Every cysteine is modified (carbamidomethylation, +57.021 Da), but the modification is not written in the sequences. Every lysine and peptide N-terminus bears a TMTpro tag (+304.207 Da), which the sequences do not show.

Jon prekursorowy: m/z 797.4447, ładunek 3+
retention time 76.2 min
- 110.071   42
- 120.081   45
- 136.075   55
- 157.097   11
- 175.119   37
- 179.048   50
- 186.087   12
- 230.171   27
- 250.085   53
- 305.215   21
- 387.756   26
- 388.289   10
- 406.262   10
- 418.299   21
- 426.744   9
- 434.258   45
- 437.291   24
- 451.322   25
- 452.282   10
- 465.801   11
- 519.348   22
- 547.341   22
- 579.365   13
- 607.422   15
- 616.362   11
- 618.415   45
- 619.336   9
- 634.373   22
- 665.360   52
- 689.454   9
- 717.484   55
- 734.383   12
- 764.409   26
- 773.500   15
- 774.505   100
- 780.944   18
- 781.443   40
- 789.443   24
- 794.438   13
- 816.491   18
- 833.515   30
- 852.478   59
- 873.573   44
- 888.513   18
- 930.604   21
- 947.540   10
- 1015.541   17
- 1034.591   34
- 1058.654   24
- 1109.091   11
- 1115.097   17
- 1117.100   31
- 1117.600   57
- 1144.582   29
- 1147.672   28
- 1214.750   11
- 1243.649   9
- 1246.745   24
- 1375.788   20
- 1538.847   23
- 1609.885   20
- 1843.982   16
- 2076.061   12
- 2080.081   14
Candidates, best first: {"EISFAYEVLSNPEKR": 0.99}
Mods: only the fixed ones; Precursor mass error: -0.7 ppm; Intensity explained: 40%; Cleavages seen: 12 of 14; From protein: DnaJ homolog subfamily A member 2 (DNAJA2, O60884); Location: 49-63; Organism: Homo sapiens
Marked peaks:
852.478 b(5)
136.075 imm. Y
434.258 b(1)
120.081 imm. F
781.443 b(4)
175.119 y(1)
1034.591 y(6)
833.515 y(4)
1144.582 b(7)
1147.672 y(7)
1246.745 y(8)
1538.847 y(10)
547.341 b(2)
519.348 a(2)
634.373 b(3)
305.215 cleaved tag
1375.788 y(9)
1609.885 y(11)
816.491 y(4)-17
1015.541 b(6)
1843.982 y(13)
607.422 y(2)
616.362 b(3)-18
406.262 a(1)
1243.649 b(8)

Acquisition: The sample was obtained from Homo sapiens. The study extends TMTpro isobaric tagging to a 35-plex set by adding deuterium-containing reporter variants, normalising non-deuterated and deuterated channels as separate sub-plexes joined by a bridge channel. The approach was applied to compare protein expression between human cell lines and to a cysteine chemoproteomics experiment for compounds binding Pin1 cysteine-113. Sample conditions: material: cells. Proteins were digested with trypsin. Acquired with HCD fragmentation.